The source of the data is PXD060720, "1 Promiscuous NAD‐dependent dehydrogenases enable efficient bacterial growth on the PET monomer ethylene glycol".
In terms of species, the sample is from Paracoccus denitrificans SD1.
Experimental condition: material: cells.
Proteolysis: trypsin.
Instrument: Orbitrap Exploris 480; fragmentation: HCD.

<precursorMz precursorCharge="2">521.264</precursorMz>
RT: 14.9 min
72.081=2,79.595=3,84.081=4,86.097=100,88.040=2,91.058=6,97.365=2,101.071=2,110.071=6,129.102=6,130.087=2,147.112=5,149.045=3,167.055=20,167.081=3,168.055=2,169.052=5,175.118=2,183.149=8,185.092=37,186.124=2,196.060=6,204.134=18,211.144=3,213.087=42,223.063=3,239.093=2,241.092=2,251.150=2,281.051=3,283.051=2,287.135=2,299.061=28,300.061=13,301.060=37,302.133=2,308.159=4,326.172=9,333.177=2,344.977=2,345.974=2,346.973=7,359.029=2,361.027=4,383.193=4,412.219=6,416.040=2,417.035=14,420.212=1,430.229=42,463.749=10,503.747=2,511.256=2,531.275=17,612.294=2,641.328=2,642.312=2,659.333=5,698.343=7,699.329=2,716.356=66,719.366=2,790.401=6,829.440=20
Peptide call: DPIGQTPEGK
Confidence: 99%
Elemental formula: C44H72N12O17 | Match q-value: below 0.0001 | Observed mass: 1040.513 Da | Residues whose order the peaks leave open: none
Annotation:
86.097,imm L/I
716.356,y7
430.229,y4
213.087,b2
185.092,a2
829.440,y8
204.134,y2
531.275,y5
463.749,y9++
326.172,b3
183.149,internal PI-CO
698.343,y7-H2O
129.102,y1-H2O
412.219,y4-H2O
147.112,y1
659.333,y6
308.159,b3-H2O
383.193,b4
84.081,imm K-NH3
211.144,internal PI
130.087,y1-NH3
642.312,y6-NH3
511.256,b5
612.294,b6
287.135,internal GQT
101.071,imm Q
186.124,y2-H2O
333.177,y3
641.328,y6-H2O
88.040,a1
699.329,y7-NH3